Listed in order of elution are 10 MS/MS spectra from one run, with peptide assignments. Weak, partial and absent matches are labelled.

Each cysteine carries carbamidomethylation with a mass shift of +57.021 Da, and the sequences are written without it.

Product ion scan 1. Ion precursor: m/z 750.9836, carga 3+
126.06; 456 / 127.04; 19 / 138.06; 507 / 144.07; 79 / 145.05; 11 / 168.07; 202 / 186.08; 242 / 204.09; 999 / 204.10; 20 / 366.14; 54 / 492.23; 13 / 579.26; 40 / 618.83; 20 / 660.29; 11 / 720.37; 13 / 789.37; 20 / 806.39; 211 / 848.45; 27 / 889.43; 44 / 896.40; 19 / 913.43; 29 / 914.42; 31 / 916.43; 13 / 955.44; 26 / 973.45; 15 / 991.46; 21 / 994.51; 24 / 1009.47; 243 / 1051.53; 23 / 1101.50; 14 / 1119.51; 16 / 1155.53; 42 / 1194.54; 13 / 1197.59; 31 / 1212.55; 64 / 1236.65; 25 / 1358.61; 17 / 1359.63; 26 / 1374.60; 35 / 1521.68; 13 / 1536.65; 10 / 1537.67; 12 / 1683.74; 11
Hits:
1) N(HexNAc4Hex3Fuc1)ISSEEK [very likely, 90%]
Peak identities:
oxonium HexNAc fragment 138.06
oxonium HexNAc fragment 144.07
oxonium HexNAc-2H2O 168.07
oxonium HexNAc-H2O 186.08
oxonium HexNAc 204.09
oxonium HexHexNAc 366.14
y4 492.23
y5 579.26
b6 660.29
Y0 806.39
Y1 1009.47
Y1+Fuc 1155.53
Y2 1212.55
Y2+Fuc 1358.61
Y3 1374.60
Y4 1536.65
Y4 M+1 1537.67

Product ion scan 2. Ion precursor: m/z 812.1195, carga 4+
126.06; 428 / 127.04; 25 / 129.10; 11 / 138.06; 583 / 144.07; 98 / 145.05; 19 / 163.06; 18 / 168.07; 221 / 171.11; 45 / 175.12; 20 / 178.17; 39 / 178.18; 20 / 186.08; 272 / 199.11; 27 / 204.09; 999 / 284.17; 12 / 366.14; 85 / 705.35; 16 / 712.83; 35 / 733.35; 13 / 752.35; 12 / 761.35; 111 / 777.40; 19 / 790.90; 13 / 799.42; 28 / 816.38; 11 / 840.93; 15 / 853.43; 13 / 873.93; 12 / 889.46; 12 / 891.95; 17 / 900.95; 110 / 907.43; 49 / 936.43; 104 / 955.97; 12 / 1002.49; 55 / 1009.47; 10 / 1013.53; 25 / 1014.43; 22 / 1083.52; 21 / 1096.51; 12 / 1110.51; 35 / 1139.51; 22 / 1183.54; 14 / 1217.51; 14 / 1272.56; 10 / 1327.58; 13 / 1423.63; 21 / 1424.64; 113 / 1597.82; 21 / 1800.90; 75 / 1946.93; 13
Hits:
1) VGNNTVHVHQEVHK plus an N-glycan near 1648 Da; its composition is open [very likely, 90%]
Peak identities:
a2 129.10
oxonium HexNAc fragment 138.06
oxonium HexNAc fragment 144.07
oxonium HexNAc-2H2O 168.07
oxonium HexNAc-H2O 186.08
oxonium HexNAc 204.09
y2 284.17
oxonium HexHexNAc 366.14
y6 777.40
Y0^2 799.42
Y1^2 900.95
Y2^2 1002.49
y8 1013.53
Y3^2 1083.52
Y0 1597.82
Y1 1800.90
Y1+Fuc 1946.93

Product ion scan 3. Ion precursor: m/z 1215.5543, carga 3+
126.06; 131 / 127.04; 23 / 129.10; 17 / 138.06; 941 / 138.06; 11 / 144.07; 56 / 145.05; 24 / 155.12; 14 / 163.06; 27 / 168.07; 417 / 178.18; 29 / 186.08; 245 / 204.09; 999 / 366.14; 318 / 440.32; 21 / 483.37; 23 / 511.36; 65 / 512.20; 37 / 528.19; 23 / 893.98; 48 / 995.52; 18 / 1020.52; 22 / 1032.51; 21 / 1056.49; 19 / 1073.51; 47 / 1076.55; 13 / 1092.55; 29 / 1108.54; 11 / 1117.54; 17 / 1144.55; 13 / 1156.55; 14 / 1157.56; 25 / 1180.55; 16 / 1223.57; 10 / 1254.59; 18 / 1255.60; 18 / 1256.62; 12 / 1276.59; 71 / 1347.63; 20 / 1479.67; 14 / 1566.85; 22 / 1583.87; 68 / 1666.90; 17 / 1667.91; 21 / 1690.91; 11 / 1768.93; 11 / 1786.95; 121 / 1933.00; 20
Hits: no peptide assigned

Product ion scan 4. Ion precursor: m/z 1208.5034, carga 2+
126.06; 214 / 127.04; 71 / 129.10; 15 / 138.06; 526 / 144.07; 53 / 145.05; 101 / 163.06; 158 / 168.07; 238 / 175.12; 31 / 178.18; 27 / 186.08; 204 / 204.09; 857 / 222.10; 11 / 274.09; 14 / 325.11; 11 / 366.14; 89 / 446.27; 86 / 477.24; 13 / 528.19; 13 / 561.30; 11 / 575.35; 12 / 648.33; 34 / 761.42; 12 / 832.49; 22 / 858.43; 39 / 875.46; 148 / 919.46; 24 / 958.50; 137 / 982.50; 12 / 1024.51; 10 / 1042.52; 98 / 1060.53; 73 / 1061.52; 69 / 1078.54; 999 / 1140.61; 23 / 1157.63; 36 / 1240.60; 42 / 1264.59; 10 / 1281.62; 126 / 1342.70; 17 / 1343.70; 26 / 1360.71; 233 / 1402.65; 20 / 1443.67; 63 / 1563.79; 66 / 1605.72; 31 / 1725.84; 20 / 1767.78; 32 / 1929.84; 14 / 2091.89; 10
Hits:
1) N(HexNAc2Hex7)LSDSLAR [very likely, 90%]
Peak identities:
oxonium HexNAc fragment 138.06
oxonium HexNAc fragment 144.07
oxonium HexNAc-2H2O 168.07
y1 175.12
oxonium HexNAc-H2O 186.08
oxonium HexNAc 204.09
oxonium HexHexNAc 366.14
y4 446.27
oxonium Hex2HexNAc 528.19
y5 561.30
y6 648.33
y7 761.42
Y0 875.46
Y1 1078.54
Y2 1281.62
Y3 1443.67
Y4 1605.72
Y5 1767.78

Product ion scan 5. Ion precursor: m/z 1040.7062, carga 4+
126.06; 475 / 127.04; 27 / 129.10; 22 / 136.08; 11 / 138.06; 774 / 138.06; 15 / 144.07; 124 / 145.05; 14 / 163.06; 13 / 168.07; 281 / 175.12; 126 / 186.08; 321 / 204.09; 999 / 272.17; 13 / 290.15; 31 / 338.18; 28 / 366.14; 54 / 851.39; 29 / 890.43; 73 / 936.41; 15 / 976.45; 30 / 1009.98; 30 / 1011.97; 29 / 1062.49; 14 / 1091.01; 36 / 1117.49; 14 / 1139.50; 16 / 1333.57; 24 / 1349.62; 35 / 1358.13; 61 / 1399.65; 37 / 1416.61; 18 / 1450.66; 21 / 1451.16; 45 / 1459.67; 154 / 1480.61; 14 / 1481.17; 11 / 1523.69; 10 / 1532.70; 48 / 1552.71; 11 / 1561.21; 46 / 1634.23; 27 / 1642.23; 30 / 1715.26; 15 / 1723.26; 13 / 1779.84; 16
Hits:
1) IGSYNGTAGDSLSYHQGRPFSTEDR with an N-glycan of about 1445 Da, composition not settled [very likely, 90%]
Peak identities:
imm Y 136.08
oxonium HexNAc fragment 138.06
oxonium HexNAc fragment 144.07
oxonium HexNAc-2H2O 168.07
y1 175.12
oxonium HexNAc-H2O 186.08
oxonium HexNAc 204.09
y2 290.15
oxonium HexHexNAc 366.14
y7 851.39
y15^2 890.43
b10 936.41
y17^2 976.45
y18^2 1011.97
y19^2 1062.49
y20^2 1091.01
Y0^2 1358.13
Y1^2 1459.67
b15 1523.69
Y1+Fuc^2 1532.70
Y2^2 1561.21
Y2+Fuc^2 1634.23
Y3^2 1642.23
Y4^2 1723.26
y15 1779.84

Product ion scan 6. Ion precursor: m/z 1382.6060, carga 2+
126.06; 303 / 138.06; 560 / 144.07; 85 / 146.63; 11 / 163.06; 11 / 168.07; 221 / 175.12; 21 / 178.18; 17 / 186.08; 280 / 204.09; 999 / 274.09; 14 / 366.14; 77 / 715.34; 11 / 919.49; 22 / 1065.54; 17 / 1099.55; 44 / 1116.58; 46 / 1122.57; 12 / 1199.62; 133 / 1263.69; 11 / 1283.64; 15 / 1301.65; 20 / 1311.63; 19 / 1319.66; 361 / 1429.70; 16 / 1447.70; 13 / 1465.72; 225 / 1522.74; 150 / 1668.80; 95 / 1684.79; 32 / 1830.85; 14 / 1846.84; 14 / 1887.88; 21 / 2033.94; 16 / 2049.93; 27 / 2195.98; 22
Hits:
1) VWDTAAALN(HexNAc5Hex3Fuc1)R [very likely, 90%]
Peak identities:
oxonium HexNAc fragment 138.06
oxonium HexNAc fragment 144.07
oxonium HexNAc-2H2O 168.07
y1 175.12
oxonium HexNAc-H2O 186.08
oxonium HexNAc 204.09
oxonium HexHexNAc 366.14
b7 715.34
Y0 1116.58
Y1 1319.66
Y1+Fuc 1465.72
Y2 1522.74
Y2+Fuc 1668.80
Y3 1684.79
Y4 1846.84

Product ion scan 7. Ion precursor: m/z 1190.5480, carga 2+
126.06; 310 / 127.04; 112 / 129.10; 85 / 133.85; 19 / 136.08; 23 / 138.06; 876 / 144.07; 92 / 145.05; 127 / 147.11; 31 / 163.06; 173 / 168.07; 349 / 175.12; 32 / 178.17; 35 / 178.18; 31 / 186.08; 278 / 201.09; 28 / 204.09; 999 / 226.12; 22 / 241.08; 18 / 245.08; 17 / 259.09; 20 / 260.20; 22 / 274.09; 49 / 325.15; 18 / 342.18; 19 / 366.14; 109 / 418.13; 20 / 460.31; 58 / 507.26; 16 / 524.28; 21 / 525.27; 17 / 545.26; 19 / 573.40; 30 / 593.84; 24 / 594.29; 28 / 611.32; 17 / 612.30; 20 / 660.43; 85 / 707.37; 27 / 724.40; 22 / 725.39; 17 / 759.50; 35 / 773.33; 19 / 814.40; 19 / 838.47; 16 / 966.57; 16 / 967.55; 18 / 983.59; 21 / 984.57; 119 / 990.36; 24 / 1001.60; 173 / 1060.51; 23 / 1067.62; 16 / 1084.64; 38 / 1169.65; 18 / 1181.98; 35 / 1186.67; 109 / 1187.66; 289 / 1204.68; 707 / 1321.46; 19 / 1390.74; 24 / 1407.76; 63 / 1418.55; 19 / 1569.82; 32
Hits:
1) QNVSLSILK with an N-glycan of about 1378 Da, composition not settled [very likely, 90%]
Peak identities:
y1-H2O 129.10
oxonium HexNAc fragment 138.06
oxonium HexNAc fragment 144.07
y1 147.11
oxonium HexNAc-2H2O 168.07
oxonium HexNAc-H2O 186.08
oxonium HexNAc 204.09
y2 260.20
b3-NH3 325.15
b3 342.18
oxonium HexHexNAc 366.14
y4 460.31
b5-H2O 524.28
b5-NH3 525.27
y5 573.40
b6-H2O 611.32
b6-NH3 612.30
y6 660.43
b7-H2O 724.40
b7-NH3 725.39
y7 759.50
b8-NH3 838.47
Y0 1001.60
Y1 1204.68
Y2 1407.76
Y3 1569.82

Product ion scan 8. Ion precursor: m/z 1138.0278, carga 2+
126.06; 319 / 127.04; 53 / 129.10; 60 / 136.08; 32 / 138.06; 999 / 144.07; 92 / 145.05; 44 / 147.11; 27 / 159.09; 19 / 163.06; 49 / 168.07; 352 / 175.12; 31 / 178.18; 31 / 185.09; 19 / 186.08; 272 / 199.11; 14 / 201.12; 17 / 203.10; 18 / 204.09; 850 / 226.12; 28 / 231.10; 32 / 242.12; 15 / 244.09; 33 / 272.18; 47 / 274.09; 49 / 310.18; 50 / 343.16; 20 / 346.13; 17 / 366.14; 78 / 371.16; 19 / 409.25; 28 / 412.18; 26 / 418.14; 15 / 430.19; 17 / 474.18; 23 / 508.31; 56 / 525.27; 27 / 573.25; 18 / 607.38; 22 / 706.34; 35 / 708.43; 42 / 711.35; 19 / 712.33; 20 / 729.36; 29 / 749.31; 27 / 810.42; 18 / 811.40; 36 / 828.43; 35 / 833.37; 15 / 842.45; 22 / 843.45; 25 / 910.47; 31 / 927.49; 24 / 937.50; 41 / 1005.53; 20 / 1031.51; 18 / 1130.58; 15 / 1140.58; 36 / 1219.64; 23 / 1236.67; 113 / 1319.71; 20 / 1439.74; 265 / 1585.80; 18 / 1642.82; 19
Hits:
1) WINDTVVVYK carrying about 1038 Da of N-glycan of unsettled composition [very likely, 90%]
Peak identities:
y1-H2O 129.10
imm Y 136.08
oxonium HexNAc fragment 138.06
oxonium HexNAc fragment 144.07
y1 147.11
imm W 159.09
oxonium HexNAc-2H2O 168.07
oxonium HexNAc-H2O 186.08
internal-TV 201.12
oxonium HexNAc 204.09
a2 272.18
y2 310.18
internal-IND 343.16
oxonium HexHexNAc 366.14
y3 409.25
internal-NDTV 430.19
y4 508.31
y5 607.38
y6 708.43
b6-H2O 711.35
b6-NH3 712.33
b6 729.36
b7-H2O 810.42
b7-NH3 811.40
b7 828.43
b8-NH3 910.47
b8 927.49
y8 937.50
Y0 1236.67
Y1 1439.74
Y1+Fuc 1585.80
Y2 1642.82

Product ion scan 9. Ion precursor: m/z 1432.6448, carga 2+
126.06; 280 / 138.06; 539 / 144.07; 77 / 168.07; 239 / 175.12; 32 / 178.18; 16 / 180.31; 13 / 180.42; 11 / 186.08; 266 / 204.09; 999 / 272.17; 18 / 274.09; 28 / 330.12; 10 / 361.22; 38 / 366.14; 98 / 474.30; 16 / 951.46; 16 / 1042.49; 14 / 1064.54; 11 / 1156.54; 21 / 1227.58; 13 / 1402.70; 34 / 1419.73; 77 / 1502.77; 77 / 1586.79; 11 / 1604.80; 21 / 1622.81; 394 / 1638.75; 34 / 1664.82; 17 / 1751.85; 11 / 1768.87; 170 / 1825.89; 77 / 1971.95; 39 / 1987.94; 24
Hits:
1) GETASLLCNISVR plus an N-glycan near 1445 Da; its composition is open [very likely, 90%]
Peak identities:
oxonium HexNAc fragment 138.06
oxonium HexNAc fragment 144.07
oxonium HexNAc-2H2O 168.07
y1 175.12
oxonium HexNAc-H2O 186.08
oxonium HexNAc 204.09
y3 361.22
oxonium HexHexNAc 366.14
y4 474.30
b10-NH3 1042.49
Y5^2 1156.54
Y0 1419.73
Y1 1622.81
Y1+Fuc 1768.87
Y2 1825.89
Y2+Fuc 1971.95
Y3 1987.94

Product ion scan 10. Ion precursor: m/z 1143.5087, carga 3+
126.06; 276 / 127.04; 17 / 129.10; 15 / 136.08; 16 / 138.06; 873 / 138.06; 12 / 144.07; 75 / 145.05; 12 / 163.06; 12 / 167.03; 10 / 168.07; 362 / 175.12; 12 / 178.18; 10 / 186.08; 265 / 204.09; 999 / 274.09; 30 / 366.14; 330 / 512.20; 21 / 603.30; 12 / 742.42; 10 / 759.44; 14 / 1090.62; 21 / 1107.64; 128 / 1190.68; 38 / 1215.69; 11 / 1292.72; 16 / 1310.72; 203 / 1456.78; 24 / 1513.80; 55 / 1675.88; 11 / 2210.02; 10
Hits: no confident match

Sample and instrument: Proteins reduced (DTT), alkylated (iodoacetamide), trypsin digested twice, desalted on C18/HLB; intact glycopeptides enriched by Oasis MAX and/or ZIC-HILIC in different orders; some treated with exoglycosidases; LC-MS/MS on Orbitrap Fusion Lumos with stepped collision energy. Sample conditions: organism: Mus musculus; material: brain; treatment: untreated; extract: MAX glycopeptide enrichment. Cleavage enzyme: trypsin. Instrument and fragmentation method: Orbitrap Fusion Lumos, HCD.